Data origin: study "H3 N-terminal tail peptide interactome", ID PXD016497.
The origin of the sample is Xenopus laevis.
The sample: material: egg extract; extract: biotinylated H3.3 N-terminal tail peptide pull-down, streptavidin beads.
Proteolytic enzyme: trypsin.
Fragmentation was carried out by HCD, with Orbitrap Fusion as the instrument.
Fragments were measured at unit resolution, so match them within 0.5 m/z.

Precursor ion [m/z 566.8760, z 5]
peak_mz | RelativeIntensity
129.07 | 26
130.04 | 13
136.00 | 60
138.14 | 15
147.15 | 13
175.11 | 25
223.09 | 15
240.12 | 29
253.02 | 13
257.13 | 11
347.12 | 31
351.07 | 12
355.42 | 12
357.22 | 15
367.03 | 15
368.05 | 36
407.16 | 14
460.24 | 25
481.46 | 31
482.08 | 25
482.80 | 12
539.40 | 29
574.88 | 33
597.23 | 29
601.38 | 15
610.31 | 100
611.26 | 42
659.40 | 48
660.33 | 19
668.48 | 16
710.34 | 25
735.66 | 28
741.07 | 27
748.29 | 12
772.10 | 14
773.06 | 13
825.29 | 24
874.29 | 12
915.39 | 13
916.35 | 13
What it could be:
#1 QQQLEAENHEQYIAADHDLHIATR: firm
Modifications: none
Formula: C120H184N38O42
Monoisotopic mass: 2829.3430 Da
Precursor mass error: +0.2 ppm
Share of listed intensity explained: 50%
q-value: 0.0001
Observed mass: 2829.344 Da
Order not fixed by the main ion series: Q3-Q11, Y12-I13, D16-H17, A22-T23
Assignments: 175.11 y1; 347.12 y3; 460.24 y4; 597.23 y5; 710.34 y6; 825.29 y7; 539.40 y9²⁺; 574.88 y10²⁺; 610.31 y11²⁺; 748.29 y13²⁺; 257.13 b2; 240.12 b2-NH3; 367.03 b3-H2O; 368.05 b3-NH3; 136.00 imm(Y)